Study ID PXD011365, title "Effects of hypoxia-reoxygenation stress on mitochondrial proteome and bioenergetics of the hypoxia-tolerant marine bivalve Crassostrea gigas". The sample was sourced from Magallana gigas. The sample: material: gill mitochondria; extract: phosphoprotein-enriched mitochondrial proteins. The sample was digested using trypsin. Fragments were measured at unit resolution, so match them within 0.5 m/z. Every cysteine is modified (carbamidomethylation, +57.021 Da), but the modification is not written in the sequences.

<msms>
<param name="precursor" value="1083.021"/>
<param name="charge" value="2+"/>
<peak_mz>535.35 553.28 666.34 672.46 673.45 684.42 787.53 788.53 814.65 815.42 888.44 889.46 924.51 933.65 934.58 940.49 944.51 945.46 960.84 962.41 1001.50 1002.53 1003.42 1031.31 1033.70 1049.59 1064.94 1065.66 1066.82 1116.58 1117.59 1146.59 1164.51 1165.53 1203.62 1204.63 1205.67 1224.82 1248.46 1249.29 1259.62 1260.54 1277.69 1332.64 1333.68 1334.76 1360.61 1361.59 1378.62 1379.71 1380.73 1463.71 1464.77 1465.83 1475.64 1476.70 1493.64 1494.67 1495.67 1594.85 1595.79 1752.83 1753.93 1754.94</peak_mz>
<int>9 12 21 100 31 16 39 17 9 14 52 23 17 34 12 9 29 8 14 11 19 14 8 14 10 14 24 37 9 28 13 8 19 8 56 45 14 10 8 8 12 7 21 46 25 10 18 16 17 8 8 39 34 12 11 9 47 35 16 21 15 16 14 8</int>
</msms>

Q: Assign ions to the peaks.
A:
553.28	b6-H2O
672.46	y6
673.45	y6 13C
684.42	b7-H2O
787.53	y7
788.53	y7 13C
815.42	b8-H2O
888.44	y8
889.46	y8 13C
933.65	y17^2
944.51	b9-H2O
962.41	b9
1001.50	y9
1002.53	y9 13C
1049.59	b10
1116.58	y10
1117.59	y10 13C
1146.59	b11-H2O
1164.51	b11
1165.53	b11 13C
1203.62	y11
1204.63	y11 13C
1259.62	b12-H2O
1277.69	b12
1332.64	y12
1333.68	y12 13C
1360.61	b13-H2O
1361.59	b13-H2O 13C
1378.62	b13
1379.71	b13 13C
1463.71	y13
1464.77	y13 13C
1475.64	b14-H2O
1476.70	b14-H2O 13C
1493.64	b14
1494.67	b14 13C
1594.85	y14
1595.79	y14 13C
1752.83	y16
1753.93	y16 13C

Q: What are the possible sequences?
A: EGILGTMMESDLTDPDTVIK
Certainty: secure, 99%

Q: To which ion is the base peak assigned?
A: Ion: y6. m/z: 672.46. Corresponds to the last 6 residues (PDTVIK), charge 1+.

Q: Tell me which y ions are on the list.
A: y6, y7, y8, y9, y10, y11, y12, y13, y14, y16 and y17.